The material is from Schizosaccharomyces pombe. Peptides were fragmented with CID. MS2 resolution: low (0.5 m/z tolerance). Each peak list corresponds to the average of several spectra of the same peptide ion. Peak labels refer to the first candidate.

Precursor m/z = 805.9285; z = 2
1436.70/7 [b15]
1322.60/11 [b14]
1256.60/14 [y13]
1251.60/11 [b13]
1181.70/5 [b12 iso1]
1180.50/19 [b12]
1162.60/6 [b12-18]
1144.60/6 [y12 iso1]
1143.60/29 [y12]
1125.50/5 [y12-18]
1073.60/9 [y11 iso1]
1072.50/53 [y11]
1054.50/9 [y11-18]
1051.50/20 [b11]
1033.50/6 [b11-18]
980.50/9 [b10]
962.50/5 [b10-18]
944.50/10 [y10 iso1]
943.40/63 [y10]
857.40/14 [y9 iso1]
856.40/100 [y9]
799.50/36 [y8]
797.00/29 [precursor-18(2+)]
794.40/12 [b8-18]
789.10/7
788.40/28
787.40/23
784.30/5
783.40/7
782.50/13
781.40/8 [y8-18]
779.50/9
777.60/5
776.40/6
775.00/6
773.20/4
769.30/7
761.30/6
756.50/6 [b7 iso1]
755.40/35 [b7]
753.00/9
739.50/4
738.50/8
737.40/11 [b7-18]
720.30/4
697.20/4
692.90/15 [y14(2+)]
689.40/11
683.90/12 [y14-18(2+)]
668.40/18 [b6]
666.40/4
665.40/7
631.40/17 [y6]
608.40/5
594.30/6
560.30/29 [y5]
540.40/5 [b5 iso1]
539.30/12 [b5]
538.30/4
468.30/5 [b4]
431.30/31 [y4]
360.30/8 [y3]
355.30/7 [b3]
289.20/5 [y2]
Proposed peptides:
#1 LLQLAESGPAAEAANR (0.99)
Mods: none
Formula: C68H115N21O24
Calculated monoisotopic mass: 1609.8424 Da
Explained intensity: 79%
Bonds covered: 13 of 15
Protein match: Putative coatomer subunit alpha (SPBPJ4664.04, Q96WV5)
Position in protein: 1115-1130
Taxon: Schizosaccharomyces pombe